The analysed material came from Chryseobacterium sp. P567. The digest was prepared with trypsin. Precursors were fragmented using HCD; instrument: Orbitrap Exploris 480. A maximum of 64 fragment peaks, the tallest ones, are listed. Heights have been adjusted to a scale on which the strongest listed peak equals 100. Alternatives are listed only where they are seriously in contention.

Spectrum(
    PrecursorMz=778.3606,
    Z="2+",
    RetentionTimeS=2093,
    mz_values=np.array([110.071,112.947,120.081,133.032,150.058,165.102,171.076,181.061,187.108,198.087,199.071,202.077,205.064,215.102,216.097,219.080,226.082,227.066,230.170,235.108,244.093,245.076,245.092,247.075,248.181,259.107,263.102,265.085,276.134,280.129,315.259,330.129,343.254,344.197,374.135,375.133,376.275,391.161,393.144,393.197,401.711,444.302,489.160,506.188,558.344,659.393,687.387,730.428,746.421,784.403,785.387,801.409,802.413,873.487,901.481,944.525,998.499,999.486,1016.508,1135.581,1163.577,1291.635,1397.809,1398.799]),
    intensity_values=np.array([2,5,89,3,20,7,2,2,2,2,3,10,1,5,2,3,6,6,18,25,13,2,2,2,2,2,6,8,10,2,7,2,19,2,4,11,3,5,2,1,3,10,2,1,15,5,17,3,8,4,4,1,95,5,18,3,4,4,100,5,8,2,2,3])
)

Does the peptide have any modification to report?
Yes - a TMT 6/10/11-plex tag on the N-terminus.

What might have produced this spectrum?
(+229.16)-ITNEDVDFQDM (0.99)

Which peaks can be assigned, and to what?
120.081 (immonium F), 150.058 (y1+), 187.108 (DV-CO internal), 198.087 (TN-H2O internal), 215.102 (DV internal), 216.097 (TN internal), 226.082 (NE-H2O internal), 227.066 (ED-H2O internal), 230.170 (intact tag), 235.108 (DF-CO internal), 244.093 (NE internal), 245.076 (ED internal), 247.075 (y2-H2O+), 263.102 (DF internal), 265.085 (y2+), 276.134 (FQ internal), 315.259 (a1+), 330.129 (DVD internal), 343.254 (b1+), 375.133 (y3-H2O+), 391.161 (DFQ internal), 393.144 (y3+), 444.302 (b2+), 506.188 (DFQD internal), 558.344 (b3+), 659.393 (a4+), 687.387 (b4+), 784.403 (b5-H2O+), 785.387 (b5-NH3+), 802.413 (b5+), 873.487 (a6+), 901.481 (b6+), 998.499 (b7-H2O+), 999.486 (b7-NH3+), 1016.508 (b7+), 1135.581 (a8+), 1163.577 (b8+), 1291.635 (b9+)

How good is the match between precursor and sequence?
Using the theoretical m/z of 778.3610, one obtains an error of -0.5 ppm.

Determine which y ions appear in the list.
y1, y2 and y3.

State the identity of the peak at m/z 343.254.
m/z 343.254 is assigned as b1+, that is, the first residue (I), charge 1+.

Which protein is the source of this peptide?
Type VI secretion system baseplate subunit TssF (EU348_02690, A0A411DIB3, Chryseobacterium indologenes), residues 617 to 627.